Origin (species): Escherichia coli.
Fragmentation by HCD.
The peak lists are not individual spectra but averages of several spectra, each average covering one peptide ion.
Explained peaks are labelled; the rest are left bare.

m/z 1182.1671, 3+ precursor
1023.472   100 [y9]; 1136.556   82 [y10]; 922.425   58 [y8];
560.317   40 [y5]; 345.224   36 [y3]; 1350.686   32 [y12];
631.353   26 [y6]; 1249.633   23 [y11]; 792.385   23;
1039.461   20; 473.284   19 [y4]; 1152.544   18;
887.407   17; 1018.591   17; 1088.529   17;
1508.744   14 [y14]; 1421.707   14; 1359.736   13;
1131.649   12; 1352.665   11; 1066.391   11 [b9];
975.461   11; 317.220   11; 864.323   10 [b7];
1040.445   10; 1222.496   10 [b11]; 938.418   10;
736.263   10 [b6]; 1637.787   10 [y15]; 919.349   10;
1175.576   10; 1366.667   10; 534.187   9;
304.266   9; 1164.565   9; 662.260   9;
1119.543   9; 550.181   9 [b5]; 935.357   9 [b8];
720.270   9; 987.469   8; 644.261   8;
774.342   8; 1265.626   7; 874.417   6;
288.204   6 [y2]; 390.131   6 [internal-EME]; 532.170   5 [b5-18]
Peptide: GSM[+15.9949]EEWQAMGVM[+15.9949]N[+0.9840]YEMESATLLTMC[+57.0215]ASQGLR (prob. 0.50); GSM[+15.9949]EEWQAMGVMN[+0.9840]YEM[+15.9949]ESATLLTMC[+57.0215]ASQGLR (prob. 0.45)
The peaks do not settle the modification site.
Protein match: Uridine phosphorylase (udp, P12758)
Protein's organism: Escherichia coli